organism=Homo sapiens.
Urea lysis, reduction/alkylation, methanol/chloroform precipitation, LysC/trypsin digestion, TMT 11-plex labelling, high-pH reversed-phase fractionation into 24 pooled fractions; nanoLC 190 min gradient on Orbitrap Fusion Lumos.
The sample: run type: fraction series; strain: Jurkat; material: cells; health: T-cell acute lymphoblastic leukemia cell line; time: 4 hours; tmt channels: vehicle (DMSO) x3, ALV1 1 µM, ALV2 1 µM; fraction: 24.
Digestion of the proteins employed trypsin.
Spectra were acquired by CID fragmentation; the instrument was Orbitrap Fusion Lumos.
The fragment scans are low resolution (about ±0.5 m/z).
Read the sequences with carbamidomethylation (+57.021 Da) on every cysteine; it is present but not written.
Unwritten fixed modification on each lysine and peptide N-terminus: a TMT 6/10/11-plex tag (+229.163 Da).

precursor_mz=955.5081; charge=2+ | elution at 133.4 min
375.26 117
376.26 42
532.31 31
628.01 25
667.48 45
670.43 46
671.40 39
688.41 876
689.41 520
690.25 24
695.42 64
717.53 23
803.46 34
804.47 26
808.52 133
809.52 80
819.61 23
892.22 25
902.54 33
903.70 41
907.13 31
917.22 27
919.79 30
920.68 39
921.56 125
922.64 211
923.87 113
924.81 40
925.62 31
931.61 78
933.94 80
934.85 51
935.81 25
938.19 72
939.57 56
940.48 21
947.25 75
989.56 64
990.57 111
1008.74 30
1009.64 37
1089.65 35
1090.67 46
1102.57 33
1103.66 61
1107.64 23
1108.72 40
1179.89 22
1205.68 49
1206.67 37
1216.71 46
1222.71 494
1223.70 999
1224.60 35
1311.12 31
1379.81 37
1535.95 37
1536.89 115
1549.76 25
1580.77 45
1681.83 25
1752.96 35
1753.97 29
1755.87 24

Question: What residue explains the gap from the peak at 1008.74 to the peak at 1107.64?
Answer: Delta = 98.90; match: valine (V) (residue mass 99.07).

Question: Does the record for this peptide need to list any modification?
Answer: Negative.

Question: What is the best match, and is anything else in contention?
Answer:
- TSNYLISVDPTDLSR	99%

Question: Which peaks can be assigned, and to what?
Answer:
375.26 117 y3
376.26 42 y3 13C
532.31 31 b3
628.01 25 none
667.48 45 a4
670.43 46 y6-18
671.40 39 none
688.41 876 y6
689.41 520 none
690.25 24 none
695.42 64 b4
717.53 23 none
803.46 34 y7
804.47 26 none
808.52 133 b5
809.52 80 b5 13C
819.61 23 none
892.22 25 none
902.54 33 y8
903.70 41 b6-18
907.13 31 none
917.22 27 none
919.79 30 none
920.68 39 none
921.56 125 b6
922.64 211 none
923.87 113 none
924.81 40 none
925.62 31 none
931.61 78 none
933.94 80 none
934.85 51 none
935.81 25 none
938.19 72 none
939.57 56 none
940.48 21 none
947.25 75 none
989.56 64 y9
990.57 111 b7-18
1008.74 30 b7
1009.64 37 none
1089.65 35 b8-18
1090.67 46 b8-17
1102.57 33 y10
1103.66 61 none
1107.64 23 b8
1108.72 40 none
1179.89 22 none
1205.68 49 b9-17
1206.67 37 b9-17 13C
1216.71 46 none
1222.71 494 b9
1223.70 999 none
1224.60 35 none
1311.12 31 none
1379.81 37 none
1535.95 37 b12
1536.89 115 none
1549.76 25 none
1580.77 45 none
1681.83 25 none
1752.96 35 none
1753.97 29 none
1755.87 24 none

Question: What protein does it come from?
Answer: Tubby protein homolog (TUB, P50607), residues 309 to 323.

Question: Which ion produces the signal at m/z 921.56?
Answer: m/z: 921.56 | Ion: b6 | Description: the first 6 residues (TSNYLI), charge 1+

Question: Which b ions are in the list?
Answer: b3, b4, b5, b6, b7, b8, b9 and b12.